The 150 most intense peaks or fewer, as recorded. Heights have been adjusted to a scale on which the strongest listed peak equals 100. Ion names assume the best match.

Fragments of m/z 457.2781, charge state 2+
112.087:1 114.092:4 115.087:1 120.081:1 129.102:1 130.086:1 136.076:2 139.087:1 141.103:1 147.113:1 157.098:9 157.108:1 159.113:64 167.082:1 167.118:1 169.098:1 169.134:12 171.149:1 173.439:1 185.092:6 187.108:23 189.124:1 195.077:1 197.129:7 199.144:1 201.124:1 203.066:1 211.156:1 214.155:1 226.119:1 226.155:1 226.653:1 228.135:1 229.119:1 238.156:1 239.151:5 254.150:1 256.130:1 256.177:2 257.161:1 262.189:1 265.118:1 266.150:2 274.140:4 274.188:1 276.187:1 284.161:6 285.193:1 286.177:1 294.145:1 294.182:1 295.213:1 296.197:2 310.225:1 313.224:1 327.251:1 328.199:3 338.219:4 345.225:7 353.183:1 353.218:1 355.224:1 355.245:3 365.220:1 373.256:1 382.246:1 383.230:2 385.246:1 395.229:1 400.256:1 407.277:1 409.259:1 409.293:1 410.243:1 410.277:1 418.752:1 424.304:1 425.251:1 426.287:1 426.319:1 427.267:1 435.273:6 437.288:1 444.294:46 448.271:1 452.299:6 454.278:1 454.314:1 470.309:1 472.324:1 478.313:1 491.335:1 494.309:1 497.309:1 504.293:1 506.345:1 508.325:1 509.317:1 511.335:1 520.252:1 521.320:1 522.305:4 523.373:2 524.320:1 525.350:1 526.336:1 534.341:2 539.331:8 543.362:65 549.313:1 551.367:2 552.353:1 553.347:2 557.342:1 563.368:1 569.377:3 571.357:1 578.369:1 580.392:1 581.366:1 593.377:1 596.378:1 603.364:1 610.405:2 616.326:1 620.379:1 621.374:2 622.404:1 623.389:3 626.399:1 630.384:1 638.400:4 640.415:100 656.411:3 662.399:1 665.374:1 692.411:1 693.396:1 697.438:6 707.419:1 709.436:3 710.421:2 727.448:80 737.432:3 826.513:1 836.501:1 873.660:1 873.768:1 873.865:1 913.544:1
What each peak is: 189.124 y2, 345.225 y3, 444.294 y4, 543.362 y5, 640.415 y6, 727.448 y7, 826.513 y8, 187.108 b2, 274.140 b3, 328.199 y3-NH3, 427.267 y4-NH3, 526.336 y5-NH3, 623.389 y6-NH3, 709.436 y7-H2O, 710.421 y7-NH3, 355.224 y7-H2O²⁺, 169.098 b2-H2O, 256.130 b3-H2O, 353.183 b4-H2O, 707.419 b7-H2O, 159.113 a2, 448.271 prec-H2O²⁺, 913.544 prec, 157.098 SP-CO internal, 167.082 SP-H2O internal, 169.134 PV-CO internal, 171.149 VV-CO internal, 185.092 SP internal, 197.129 PV internal, 199.144 VV internal, 256.177 VR internal, 266.150 VSP-H2O internal, 284.161 VSP internal, 296.197 PVV internal, 355.245 VVR internal, 383.230 VSPV internal, 452.299 PVVR internal, 454.314 VVRV internal, 551.367 PVVRV internal, 112.087 immonium R-NH3
First choice: SVSPVVRVA (confident)
Calculated mass: 912.5393 Da; Bonds covered: 7 of 8; Protein's organism: Homo sapiens; Measured neutral mass: 912.542 Da; Order not shown by the fragments: V8-A9

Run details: Sample: Homo sapiens. No enzymatic digestion preceded the measurement of these peptides. MS used: Orbitrap Fusion.